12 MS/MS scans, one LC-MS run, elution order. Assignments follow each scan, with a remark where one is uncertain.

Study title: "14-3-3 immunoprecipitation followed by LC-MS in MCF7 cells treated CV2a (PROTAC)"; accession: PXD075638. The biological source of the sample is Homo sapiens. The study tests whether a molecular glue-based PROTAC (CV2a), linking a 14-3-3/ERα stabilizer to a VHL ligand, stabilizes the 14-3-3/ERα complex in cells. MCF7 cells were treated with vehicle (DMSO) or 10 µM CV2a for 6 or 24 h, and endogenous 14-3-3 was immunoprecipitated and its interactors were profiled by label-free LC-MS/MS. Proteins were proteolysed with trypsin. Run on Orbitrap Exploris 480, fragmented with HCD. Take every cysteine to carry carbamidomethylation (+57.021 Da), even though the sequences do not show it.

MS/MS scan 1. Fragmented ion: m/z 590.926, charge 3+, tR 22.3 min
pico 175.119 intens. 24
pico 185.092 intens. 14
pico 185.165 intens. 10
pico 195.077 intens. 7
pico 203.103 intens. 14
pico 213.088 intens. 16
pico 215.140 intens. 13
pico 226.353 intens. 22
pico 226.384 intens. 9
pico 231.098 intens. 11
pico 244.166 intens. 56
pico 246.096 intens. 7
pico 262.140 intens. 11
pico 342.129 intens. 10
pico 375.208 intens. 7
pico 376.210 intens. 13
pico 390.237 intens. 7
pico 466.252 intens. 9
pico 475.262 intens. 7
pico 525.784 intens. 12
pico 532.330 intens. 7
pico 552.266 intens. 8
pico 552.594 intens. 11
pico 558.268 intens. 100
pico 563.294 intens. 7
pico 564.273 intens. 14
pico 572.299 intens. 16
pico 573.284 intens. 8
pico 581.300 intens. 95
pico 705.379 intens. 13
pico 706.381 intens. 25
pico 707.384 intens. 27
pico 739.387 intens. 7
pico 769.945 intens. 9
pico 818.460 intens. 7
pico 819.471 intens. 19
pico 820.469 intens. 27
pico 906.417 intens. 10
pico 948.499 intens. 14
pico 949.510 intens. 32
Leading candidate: no confident match

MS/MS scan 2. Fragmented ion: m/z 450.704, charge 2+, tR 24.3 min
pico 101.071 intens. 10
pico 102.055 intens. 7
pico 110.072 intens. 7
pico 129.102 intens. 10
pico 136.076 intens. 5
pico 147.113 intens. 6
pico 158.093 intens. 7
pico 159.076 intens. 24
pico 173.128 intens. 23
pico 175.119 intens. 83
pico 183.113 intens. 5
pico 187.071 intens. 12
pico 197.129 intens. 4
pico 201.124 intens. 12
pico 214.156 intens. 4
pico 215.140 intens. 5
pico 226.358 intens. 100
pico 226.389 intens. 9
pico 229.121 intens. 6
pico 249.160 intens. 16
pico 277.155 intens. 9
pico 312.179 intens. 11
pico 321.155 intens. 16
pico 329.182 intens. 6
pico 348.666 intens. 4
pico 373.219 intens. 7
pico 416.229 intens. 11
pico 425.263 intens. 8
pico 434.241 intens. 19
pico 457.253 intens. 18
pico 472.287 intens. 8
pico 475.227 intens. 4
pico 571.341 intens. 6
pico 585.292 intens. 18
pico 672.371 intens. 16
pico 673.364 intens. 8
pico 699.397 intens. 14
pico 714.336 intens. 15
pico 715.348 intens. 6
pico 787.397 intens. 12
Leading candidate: no peptide assigned

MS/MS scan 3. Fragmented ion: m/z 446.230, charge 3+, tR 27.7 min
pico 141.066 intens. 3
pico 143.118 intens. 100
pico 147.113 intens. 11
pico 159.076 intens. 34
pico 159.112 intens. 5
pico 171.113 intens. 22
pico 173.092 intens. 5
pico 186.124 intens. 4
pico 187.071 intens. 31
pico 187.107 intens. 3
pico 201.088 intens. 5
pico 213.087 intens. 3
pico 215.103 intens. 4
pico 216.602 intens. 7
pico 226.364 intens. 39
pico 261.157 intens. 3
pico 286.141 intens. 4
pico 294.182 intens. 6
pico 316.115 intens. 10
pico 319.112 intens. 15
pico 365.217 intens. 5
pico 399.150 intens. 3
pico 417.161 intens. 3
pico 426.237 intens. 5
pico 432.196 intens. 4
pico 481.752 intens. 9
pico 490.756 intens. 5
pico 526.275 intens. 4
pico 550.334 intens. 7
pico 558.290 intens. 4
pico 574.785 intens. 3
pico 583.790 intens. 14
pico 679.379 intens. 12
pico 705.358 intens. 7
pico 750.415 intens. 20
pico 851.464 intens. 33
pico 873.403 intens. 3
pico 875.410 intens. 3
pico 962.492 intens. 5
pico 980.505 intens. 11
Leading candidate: not identified

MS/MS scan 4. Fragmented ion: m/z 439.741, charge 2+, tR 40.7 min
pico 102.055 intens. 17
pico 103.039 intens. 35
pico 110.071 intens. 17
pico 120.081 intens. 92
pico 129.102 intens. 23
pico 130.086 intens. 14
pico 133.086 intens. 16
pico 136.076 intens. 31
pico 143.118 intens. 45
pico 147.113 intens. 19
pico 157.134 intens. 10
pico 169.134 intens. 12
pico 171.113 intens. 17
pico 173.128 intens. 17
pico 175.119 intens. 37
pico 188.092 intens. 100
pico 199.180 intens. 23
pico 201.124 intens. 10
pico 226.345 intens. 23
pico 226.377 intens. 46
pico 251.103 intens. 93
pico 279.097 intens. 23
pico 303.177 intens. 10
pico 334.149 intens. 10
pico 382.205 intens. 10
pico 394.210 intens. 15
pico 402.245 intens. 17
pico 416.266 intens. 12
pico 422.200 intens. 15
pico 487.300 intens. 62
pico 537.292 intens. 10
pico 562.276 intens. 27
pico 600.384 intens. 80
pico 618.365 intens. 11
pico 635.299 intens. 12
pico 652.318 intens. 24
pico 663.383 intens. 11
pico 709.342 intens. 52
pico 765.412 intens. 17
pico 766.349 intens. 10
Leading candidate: DYLAQIR
Confidence in the match: probable, 95%
Not ruled out: -
Matched intensity: 30%
Assignments: 251.10 -> a2, 600.38 -> y5, 487.30 -> y4, 175.12 -> y1, 136.08 -> Y immonium, 279.10 -> b2, 416.27 -> y3

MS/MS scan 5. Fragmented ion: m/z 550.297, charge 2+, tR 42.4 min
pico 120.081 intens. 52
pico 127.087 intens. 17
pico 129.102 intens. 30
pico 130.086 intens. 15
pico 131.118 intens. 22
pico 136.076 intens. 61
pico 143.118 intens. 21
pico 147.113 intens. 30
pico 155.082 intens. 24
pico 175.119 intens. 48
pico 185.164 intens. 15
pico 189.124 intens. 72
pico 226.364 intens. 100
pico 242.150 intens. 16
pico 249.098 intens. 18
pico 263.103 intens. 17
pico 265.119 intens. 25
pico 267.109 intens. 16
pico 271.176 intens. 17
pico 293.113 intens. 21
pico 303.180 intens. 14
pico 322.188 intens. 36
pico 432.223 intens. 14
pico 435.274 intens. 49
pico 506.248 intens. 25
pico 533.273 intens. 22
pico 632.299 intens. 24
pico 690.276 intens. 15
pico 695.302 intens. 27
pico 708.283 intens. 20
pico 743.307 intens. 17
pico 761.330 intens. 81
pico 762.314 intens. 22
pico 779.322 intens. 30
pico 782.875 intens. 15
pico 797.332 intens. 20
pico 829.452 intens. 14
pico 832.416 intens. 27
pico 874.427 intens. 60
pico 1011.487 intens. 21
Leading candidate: GPIDAITGEAR
Confidence in the match: possible, 60%
Not ruled out: another sequence or form (possible, 40%)
Assignments: 175.12 -> y1, 832.42 -> y8, 155.08 -> b2, 533.27 -> y5, 127.09 -> a2, 432.22 -> y4
Looks chimeric with: LQQHIQELEAHLEAEEGAR, 4+, precursor 551.03. Ions: 242.15 -> b2, 303.18 -> y3, 632.30 -> y6, 874.43 -> y8, 1011.49 -> y9

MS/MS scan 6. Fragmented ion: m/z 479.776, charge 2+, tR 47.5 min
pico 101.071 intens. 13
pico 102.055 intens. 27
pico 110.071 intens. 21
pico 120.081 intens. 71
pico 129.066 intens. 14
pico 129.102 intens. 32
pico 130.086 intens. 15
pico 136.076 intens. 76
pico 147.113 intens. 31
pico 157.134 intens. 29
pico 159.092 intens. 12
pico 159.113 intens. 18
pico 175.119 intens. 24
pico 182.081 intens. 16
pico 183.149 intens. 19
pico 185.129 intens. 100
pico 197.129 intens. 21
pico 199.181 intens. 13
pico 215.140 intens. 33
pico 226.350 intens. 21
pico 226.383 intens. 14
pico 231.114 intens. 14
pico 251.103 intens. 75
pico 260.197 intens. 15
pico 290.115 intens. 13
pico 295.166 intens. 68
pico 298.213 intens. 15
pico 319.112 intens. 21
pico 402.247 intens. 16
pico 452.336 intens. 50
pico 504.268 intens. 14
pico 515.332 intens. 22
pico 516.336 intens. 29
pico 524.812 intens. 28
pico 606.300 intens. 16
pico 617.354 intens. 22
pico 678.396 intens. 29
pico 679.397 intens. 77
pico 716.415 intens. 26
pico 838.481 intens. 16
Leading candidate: EIVLEDLK
Confidence in the match: confident, 99%
Not ruled out: -
Matched intensity: 18%
Assignments: 215.14 -> a2, 129.10 -> y1-H2O, 147.11 -> y1, 102.06 -> a1, 716.42 -> y6, 617.35 -> y5, 260.20 -> y2, 130.09 -> y1-NH3, 504.27 -> y4

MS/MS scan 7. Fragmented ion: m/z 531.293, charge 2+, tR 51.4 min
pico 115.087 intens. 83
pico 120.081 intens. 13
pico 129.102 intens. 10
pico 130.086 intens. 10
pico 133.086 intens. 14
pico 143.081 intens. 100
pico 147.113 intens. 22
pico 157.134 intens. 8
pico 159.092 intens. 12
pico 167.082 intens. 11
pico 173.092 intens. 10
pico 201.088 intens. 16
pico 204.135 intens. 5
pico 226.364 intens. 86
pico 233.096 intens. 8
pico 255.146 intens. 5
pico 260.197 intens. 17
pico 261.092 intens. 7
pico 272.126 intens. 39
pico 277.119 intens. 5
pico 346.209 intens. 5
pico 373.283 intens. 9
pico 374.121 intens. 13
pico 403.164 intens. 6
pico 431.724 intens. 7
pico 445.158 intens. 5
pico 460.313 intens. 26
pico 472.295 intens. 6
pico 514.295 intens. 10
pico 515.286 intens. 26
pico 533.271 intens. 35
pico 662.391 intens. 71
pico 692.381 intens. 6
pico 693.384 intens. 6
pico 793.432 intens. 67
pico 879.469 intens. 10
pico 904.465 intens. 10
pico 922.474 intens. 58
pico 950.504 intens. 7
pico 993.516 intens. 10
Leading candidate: no confident match

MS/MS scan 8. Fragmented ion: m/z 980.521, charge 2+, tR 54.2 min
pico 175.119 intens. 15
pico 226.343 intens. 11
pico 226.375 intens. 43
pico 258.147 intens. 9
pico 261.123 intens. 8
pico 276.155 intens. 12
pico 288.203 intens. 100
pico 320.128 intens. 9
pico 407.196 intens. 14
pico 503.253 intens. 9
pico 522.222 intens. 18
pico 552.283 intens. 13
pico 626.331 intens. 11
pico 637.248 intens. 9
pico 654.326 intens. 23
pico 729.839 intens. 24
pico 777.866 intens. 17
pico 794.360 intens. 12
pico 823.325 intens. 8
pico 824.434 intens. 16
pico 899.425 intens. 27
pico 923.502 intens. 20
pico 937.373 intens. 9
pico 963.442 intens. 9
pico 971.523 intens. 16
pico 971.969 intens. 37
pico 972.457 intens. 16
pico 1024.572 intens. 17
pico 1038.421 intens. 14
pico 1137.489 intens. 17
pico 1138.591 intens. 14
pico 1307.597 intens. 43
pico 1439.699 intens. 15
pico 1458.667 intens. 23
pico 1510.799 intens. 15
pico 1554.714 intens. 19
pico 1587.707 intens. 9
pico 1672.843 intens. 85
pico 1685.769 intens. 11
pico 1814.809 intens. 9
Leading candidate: SMTLPSYRPAPLVSGDLR
Confidence in the match: possible, 60%
Not ruled out: another sequence or form (possible, 40%)
Assignments: 288.20 -> y2, 1672.84 -> b16, 1024.57 -> y10, 971.52 -> p-H2O^2+, 1510.80 -> y14-NH3, 175.12 -> y1, 320.13 -> b3
Looks chimeric with: YPIEHGIITNWDDMEK, 2+, precursor 980.96. Ions: 261.12 -> b2, 276.16 -> y2, 407.20 -> y3, 503.25 -> b4, 522.22 -> y4, 637.25 -> y5, 823.33 -> y6, 923.50 -> b8, 937.37 -> y7, 1038.42 -> y8, 1138.59 -> b10, 1439.70 -> b12, 1458.67 -> y12, 1587.71 -> y13, 1685.77 -> b14, 1814.81 -> b15

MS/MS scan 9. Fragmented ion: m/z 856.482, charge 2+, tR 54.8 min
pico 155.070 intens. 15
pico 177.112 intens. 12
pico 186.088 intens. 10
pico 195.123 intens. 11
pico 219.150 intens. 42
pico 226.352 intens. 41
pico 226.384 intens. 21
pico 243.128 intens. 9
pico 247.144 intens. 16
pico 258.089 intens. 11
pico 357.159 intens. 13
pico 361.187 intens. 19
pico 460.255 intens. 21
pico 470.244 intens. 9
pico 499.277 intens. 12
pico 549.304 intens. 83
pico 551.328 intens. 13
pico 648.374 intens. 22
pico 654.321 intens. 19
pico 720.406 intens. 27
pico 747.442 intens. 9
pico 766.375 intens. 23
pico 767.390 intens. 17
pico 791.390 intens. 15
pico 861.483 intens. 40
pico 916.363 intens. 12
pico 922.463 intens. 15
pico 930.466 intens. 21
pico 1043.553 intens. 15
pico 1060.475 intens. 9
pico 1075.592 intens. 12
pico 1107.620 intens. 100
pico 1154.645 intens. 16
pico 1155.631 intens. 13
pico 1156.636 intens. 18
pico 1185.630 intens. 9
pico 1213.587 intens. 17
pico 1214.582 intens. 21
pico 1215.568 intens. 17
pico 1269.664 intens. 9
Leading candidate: unknown

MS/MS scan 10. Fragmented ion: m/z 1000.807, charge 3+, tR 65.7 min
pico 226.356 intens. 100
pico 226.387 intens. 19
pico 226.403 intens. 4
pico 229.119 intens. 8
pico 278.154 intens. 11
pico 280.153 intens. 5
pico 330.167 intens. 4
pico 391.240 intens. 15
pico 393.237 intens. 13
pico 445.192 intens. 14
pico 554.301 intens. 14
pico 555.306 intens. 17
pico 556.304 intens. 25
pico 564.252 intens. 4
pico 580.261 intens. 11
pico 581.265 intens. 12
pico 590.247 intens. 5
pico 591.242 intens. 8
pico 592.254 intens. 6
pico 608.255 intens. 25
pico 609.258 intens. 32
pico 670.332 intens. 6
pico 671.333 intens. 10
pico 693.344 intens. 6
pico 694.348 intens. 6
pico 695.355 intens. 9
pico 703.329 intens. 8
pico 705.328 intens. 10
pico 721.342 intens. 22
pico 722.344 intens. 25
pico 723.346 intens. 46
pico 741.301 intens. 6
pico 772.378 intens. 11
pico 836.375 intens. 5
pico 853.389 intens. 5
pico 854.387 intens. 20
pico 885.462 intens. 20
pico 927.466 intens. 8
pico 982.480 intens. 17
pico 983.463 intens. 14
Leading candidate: not identified

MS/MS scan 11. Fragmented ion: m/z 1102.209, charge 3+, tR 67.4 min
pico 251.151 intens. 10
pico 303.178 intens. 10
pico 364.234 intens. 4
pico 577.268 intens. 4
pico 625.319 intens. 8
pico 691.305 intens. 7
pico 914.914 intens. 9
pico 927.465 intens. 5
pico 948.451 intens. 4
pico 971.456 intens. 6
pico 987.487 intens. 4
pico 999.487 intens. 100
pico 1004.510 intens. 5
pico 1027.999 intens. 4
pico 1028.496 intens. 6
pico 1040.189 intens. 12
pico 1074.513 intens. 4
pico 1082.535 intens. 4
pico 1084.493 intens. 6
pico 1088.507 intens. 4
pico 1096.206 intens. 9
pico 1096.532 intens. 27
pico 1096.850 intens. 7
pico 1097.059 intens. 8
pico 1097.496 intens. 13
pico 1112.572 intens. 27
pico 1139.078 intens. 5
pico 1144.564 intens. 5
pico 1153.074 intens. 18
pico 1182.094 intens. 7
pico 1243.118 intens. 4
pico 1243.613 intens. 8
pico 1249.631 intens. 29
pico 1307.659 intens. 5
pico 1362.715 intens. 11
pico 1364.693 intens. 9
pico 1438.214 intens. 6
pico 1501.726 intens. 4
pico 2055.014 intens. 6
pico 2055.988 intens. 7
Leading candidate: unassigned

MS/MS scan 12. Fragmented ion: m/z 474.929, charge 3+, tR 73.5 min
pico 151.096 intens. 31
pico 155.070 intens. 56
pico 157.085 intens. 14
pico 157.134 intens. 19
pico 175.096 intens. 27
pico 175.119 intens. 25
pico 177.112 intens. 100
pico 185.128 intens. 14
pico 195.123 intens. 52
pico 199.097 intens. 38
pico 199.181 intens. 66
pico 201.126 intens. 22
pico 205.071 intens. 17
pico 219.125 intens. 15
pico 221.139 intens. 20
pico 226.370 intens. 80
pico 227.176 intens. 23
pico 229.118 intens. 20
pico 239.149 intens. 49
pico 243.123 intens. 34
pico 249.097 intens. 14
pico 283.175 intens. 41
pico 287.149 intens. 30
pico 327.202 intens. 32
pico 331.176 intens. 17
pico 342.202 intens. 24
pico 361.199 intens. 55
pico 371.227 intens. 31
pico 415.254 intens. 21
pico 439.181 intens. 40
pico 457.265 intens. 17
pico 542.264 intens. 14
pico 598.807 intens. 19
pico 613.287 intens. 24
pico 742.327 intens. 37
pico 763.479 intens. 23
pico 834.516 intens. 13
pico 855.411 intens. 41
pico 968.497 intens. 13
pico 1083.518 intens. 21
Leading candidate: ILLDILEHDWR
Confidence in the match: confident, 99%
Not ruled out: -
Matched intensity: 29%
Assignments: 199.18 -> a2, 361.20 -> y2, 855.41 -> y6, 742.33 -> y5, 175.12 -> y1, 342.20 -> LLD internal, 613.29 -> y4, 227.18 -> b2, 1083.52 -> y8, 598.81 -> y9^2+, 542.26 -> y8^2+, 968.50 -> y7